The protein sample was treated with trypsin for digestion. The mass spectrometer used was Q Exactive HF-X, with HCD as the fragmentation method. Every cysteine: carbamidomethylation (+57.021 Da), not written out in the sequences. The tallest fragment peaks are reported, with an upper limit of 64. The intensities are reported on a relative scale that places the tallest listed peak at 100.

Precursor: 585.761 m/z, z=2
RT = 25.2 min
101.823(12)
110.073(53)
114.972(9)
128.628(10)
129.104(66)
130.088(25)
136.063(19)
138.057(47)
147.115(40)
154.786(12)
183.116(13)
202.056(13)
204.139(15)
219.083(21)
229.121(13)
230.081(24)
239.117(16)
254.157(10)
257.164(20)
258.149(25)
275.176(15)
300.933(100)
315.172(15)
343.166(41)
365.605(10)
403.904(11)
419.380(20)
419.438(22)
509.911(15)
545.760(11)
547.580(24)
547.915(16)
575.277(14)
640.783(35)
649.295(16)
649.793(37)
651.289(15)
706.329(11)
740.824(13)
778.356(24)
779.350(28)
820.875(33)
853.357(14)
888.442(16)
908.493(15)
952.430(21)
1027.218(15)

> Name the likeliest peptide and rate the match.
AM(ox)VM(ox)MNEQGK 0.95

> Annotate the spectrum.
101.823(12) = ?
110.073(53) = ?
114.972(9) = ?
128.628(10) = ?
129.104(66) = y1-18
130.088(25) = y1-17
136.063(19) = ?
138.057(47) = ?
147.115(40) = y1
154.786(12) = ?
183.116(13) = ?
202.056(13) = ?
204.139(15) = y2
219.083(21) = b2
229.121(13) = ?
230.081(24) = ?
239.117(16) = ?
254.157(10) = ?
257.164(20) = ?
258.149(25) = ?
275.176(15) = ?
300.933(100) = ?
315.172(15) = y3-17
343.166(41) = ?
365.605(10) = ?
403.904(11) = ?
419.380(20) = ?
419.438(22) = ?
509.911(15) = ?
545.760(11) = ?
547.580(24) = ?
547.915(16) = ?
575.277(14) = y5
640.783(35) = ?
649.295(16) = ?
649.793(37) = ?
651.289(15) = ?
706.329(11) = y6
740.824(13) = ?
778.356(24) = ?
779.350(28) = ?
820.875(33) = ?
853.357(14) = y7
888.442(16) = ?
908.493(15) = ?
952.430(21) = y8
1027.218(15) = ?

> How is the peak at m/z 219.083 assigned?
m/z 219.083: b2, the first 2 residues (AM), charge 1+.